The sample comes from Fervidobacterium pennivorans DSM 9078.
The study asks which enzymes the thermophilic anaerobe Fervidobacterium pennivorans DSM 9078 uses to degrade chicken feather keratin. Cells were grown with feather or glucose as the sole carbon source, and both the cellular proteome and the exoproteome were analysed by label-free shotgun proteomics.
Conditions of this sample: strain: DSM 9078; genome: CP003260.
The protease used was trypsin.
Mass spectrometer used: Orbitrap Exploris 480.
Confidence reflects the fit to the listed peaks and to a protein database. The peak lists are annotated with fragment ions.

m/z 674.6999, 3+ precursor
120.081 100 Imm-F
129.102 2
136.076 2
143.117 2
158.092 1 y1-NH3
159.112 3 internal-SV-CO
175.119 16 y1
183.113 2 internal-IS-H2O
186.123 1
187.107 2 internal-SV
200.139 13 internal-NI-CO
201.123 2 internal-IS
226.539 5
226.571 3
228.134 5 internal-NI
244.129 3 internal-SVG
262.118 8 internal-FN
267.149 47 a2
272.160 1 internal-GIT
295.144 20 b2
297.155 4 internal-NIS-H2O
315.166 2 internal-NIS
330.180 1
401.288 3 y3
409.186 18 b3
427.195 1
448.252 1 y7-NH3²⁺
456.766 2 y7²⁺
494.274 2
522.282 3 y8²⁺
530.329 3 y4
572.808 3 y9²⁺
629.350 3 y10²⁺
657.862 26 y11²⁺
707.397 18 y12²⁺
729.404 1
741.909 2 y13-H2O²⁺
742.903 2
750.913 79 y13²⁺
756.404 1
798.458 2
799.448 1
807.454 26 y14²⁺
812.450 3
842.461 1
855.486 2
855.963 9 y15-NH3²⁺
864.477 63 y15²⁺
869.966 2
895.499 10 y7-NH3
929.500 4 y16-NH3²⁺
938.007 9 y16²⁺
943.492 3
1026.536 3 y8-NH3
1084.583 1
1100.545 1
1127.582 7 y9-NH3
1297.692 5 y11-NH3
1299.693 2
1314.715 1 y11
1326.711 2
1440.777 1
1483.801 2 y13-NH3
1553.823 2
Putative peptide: FFNISVGITMPREELLR
Certainty: 99%
Mods: none
Molecular formula: C92H148N24O25S
Precursor mass error: +0.5 ppm
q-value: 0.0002
Protein: Vitamin B12-dependent ribonucleotide reductase (Ferpe_0850, H9UBS3)
Position in protein: 249-265
Taxon: Fervidobacterium pennivorans
Order not fixed by the main ion series: P11-E13